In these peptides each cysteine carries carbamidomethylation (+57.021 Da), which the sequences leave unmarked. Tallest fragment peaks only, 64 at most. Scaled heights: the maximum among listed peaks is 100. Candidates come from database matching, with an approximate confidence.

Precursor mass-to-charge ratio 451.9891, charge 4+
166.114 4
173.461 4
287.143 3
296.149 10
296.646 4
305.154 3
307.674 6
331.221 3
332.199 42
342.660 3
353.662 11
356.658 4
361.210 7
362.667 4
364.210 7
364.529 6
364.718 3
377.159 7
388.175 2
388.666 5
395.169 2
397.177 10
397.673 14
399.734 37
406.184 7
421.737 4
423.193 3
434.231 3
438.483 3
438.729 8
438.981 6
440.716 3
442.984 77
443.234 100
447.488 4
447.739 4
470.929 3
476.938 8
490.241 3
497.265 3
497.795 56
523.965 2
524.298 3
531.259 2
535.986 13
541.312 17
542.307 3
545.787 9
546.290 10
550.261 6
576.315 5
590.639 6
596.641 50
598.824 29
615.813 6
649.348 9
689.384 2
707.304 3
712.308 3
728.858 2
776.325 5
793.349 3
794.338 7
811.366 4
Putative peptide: QEHLTDSPVALGPERR
P(correct): 99%
Alternative assignments: -
Mods: none | Error: +2.5 ppm | Matched intensity: 60% | Bond coverage: 8 of 15 | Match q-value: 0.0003 | Protein: DENN domain-containing protein 5B (Dennd5b, A2RSQ0) | Position in protein: 816-831 | Observed mass: 1803.927 Da | Order not fixed by the main ion series: Q1-H3, P8-V9, A10-L11, G12-E14
Peak identities: 166.11 -> y2++ | 296.15 -> b5-H2O++ | 305.15 -> b5++ | 307.67 -> y5++ | 331.22 -> y2 | 332.20 -> y9+++ | 353.66 -> b6-H2O++ | 361.21 -> y10+++ | 362.67 -> b6++ | 377.16 -> b3-H2O | 395.17 -> b3 | 397.18 -> b7-H2O++ | 397.67 -> b7-NH3++ | 399.73 -> y7++ | 406.18 -> b7++ | 443.23 -> y3-NH3 | 447.49 -> precursor-H2O++++ | 447.74 -> precursor-H2O++++ isotope | 470.93 -> y13+++ | 490.24 -> b4-H2O | 497.80 -> y9++ | 541.31 -> y10++ | 598.82 -> y11++ | 615.81 -> b12-H2O++ | 649.35 -> y12++ | 707.30 -> b6-NH3 | 728.86 -> b14-H2O++ | 793.35 -> b7-H2O | 794.34 -> b7-NH3 | 811.37 -> b7

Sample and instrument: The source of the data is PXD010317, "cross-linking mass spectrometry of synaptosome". Organism: Mus musculus. Proteins were digested with trypsin. Peptides were fragmented with CID and the spectra were recorded on LTQ Orbitrap Elite.